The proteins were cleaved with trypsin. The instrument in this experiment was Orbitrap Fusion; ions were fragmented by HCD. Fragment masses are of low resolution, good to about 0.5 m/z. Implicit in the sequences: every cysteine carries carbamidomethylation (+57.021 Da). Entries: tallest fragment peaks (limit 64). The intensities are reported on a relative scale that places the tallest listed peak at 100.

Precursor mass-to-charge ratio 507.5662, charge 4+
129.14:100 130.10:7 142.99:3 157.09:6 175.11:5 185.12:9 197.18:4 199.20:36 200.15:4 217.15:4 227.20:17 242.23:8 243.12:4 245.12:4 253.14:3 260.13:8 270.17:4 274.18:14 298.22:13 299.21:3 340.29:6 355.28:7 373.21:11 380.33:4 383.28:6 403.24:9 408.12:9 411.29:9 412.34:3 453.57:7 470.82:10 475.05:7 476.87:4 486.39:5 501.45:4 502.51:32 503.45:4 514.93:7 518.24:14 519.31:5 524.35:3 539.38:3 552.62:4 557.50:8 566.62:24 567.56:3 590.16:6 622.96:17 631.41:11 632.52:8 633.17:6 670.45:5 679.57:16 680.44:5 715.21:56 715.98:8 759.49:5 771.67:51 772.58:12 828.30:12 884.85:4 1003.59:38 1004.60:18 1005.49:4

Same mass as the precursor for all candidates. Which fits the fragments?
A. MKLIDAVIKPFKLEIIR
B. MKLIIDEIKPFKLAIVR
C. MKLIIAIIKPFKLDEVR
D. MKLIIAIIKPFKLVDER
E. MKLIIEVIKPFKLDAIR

C, MKLIIAIIKPFKLDEVR. Matches among the b and y ions: 12 for A, 16 for B, 27 for C, 25 for D and 17 for E.

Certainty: secure
Interpreted peaks:
- y1-H2O, 157.09
- y1, 175.11
- b2-H2O, 242.23
- b2, 260.13
- y2, 274.18
- b3-H2O, 355.28
- b3, 373.21
- y6 2+, 380.33
- y3, 403.24
- b4, 486.39
- y8 2+, 502.51
- y4, 518.24
- y4 iso1, 519.31
- y9 2+, 566.62
- y10 2+, 622.96
- y5, 631.41
- b6, 670.45
- y11 2+, 679.57
- y12 2+, 715.21
- y6, 759.49
- y13 2+, 771.67
- y14 2+, 828.30
- y8, 1003.59
- y8 iso1, 1004.60